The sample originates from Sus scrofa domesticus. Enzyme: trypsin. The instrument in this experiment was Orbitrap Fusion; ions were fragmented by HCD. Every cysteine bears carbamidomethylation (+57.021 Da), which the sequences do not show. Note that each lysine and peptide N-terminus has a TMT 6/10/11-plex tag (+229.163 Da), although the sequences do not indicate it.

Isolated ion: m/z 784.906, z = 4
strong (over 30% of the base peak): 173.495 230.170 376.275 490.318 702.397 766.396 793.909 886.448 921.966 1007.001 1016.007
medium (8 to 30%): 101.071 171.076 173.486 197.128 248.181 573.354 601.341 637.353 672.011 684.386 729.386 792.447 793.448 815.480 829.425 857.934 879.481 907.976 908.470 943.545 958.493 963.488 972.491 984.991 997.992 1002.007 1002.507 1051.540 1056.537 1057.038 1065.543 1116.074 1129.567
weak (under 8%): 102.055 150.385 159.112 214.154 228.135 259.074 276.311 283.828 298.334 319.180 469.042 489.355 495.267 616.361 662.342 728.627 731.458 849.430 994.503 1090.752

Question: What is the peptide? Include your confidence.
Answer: {"ELEEISERLEEAGGATSVQIEM(ox)NK": 0.99}

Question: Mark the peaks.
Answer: 886.448: b14 2+, 921.966: b15 2+, 1007.001: b17-H2O 2+, 230.170: intact tag, 766.396: y4, 702.397: y4-CH4SO, 490.318: y2, 1016.007: b17 2+, 376.275: y1, 793.909: b11 2+, 573.354: y3-CH4SO, 1129.567: b19 2+, 857.934: b13 2+, 815.480: y5-CH4SO, 637.353: y3, 972.491: b16 2+, 729.386: b10 2+, 963.488: b16-H2O 2+, 879.481: y5, 829.425: b12 2+, 1057.038: b18-H2O 2+ isotope, 943.545: y6-CH4SO, 101.071: immonium Q, 601.341: b3, 1056.537: b18-H2O 2+, 1065.543: b18 2+, 228.135: int(VQ), 319.180: y3 2+, 849.430: b13-NH3 2+, 495.267: y6-H2O 2+, 102.055: immonium E

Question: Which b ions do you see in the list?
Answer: b3, b10, b11, b12, b13, b14, b15, b16, b17, b18 and b19.

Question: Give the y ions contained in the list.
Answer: y1, y2, y3, y4 and y5.

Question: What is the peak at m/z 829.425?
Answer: It is b12 2+ at m/z 829.425: the first 12 residues (ELEEISERLEEA), charge 2+.